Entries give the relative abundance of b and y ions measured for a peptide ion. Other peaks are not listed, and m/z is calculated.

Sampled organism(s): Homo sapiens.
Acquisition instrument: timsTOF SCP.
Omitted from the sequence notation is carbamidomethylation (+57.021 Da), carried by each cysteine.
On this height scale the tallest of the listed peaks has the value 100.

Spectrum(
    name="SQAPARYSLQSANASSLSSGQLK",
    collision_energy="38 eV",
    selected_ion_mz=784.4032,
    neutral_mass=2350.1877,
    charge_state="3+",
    data={216.098: (52, "b2"), 287.135: (65, "b3"), 431.214: (71, "b8^2"), 532.309: (43, "y5"), 595.302: (62, "b11^2"), 619.341: (60, "y6"), 687.842: (48, "b13^2"), 723.360: (100, "b14^2"), 732.425: (34, "y7"), 819.457: (33, "y8"), 861.421: (43, "b8"), 906.489: (20, "y9"), 974.505: (12, "b9"), 977.526: (52, "y10"), 1102.564: (36, "b10")}
)

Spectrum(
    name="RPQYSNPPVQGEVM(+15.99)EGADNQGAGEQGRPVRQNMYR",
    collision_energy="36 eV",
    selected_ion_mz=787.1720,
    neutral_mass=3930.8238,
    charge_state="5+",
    data={254.161: (5, "b2"), 356.166: (15, "y5^2"), 373.683: (27, "b6^2"), 382.220: (31, "b3"), 422.209: (66, "b7^2"), 470.735: (30, "b8^2"), 520.270: (22, "b9^2"), 545.283: (9, "b4"), 584.299: (20, "b10^2"), 610.327: (14, "y9^2"), 612.810: (25, "b11^2"), 632.315: (10, "b5"), 677.331: (13, "b12^2"), 711.324: (9, "y5"), 726.865: (21, "b13^2"), 746.358: (100, "b6"), 843.411: (4, "b7"), 859.929: (21, "y15^2"), 867.425: (16, "y6"), 893.415: (19, "b16^2"), 928.933: (17, "b17^2"), 980.980: (21, "y17^2"), 1039.532: (8, "b9"), 1102.522: (12, "y20^2"), 1167.591: (10, "b10"), 1171.527: (6, "b22^2"), 1224.612: (14, "b11"), 1353.655: (10, "b12"), 1354.617: (16, "y24^2")}
)

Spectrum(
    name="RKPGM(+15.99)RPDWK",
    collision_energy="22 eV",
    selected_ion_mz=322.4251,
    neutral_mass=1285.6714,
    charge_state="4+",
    data={285.203: (70, "b2"), 333.192: (48, "y2"), 351.190: (100, "y5^2"), 439.278: (56, "b4"), 448.219: (39, "y3"), 453.219: (55, "y7^2"), 477.751: (46, "b8^2"), 501.745: (95, "y8^2"), 545.272: (46, "y4"), 848.408: (44, "y6")}
)

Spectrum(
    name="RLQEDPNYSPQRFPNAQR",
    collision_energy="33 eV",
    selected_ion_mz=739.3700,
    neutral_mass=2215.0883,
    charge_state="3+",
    data={370.190: (15, "b6^2"), 585.310: (16, "y5"), 642.321: (17, "b5"), 732.379: (15, "y6"), 739.368: (100, "y12^2"), 739.373: (93, "b6"), 787.895: (31, "y13^2"), 816.400: (30, "b13^2"), 853.416: (18, "b7"), 1016.480: (27, "b8")}
)

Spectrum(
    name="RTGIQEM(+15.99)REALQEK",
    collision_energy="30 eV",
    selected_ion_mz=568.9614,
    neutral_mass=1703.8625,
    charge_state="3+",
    data={276.155: (29, "y2"), 428.262: (45, "b4"), 510.761: (42, "y8^2"), 556.320: (26, "b5"), 559.275: (40, "b9^2"), 594.793: (65, "b10^2"), 651.335: (23, "b11^2"), 685.363: (81, "b6"), 715.364: (65, "b12^2"), 717.378: (25, "y6"), 774.888: (45, "y13^2"), 779.886: (100, "b13^2")}
)

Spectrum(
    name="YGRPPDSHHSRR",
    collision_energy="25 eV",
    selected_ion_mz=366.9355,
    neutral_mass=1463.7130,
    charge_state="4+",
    data={346.689: (100, "y5^2"), 377.193: (48, "b3"), 390.205: (74, "y6^2"), 418.252: (62, "y3"), 447.718: (47, "y7^2"), 496.244: (90, "y8^2"), 524.241: (85, "b9^2"), 544.771: (80, "y9^2"), 555.311: (38, "y4"), 779.402: (49, "y6")}
)

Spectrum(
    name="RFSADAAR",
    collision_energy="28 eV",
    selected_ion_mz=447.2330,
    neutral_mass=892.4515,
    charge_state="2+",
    data={317.193: (100, "y3"), 391.209: (82, "b3"), 432.220: (62, "y4"), 462.246: (62, "b4"), 577.273: (69, "b5"), 590.289: (44, "y6"), 648.310: (98, "b6"), 719.347: (37, "b7"), 737.358: (62, "y7")}
)

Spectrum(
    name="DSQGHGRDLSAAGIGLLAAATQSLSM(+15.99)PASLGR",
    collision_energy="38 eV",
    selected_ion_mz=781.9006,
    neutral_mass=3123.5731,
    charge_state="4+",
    data={432.257: (64, "y4"), 600.346: (47, "y6"), 626.787: (62, "b13^2"), 667.840: (80, "y13^2"), 703.359: (55, "y14^2"), 711.840: (75, "b15^2"), 768.382: (72, "b16^2"), 824.924: (79, "b17^2"), 834.414: (29, "y8"), 860.442: (65, "b18^2"), 1089.549: (100, "b23^2")}
)

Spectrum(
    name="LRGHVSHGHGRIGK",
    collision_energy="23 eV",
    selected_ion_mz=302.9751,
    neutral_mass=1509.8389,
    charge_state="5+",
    data={327.214: (62, "b3"), 334.204: (100, "y6^2"), 431.244: (71, "y8^2"), 464.273: (12, "b4"), 473.319: (91, "y4"), 530.341: (92, "y5"), 650.373: (51, "b6"), 724.421: (83, "y7")}
)

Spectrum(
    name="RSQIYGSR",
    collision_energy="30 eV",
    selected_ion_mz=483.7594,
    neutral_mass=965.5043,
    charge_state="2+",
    data={262.151: (36, "y2"), 319.172: (100, "y3"), 372.199: (22, "b3"), 482.236: (30, "y4"), 485.283: (36, "b4"), 595.320: (55, "y5"), 648.346: (81, "b5"), 705.368: (18, "b6"), 723.378: (45, "y6"), 792.400: (35, "b7"), 810.410: (46, "y7")}
)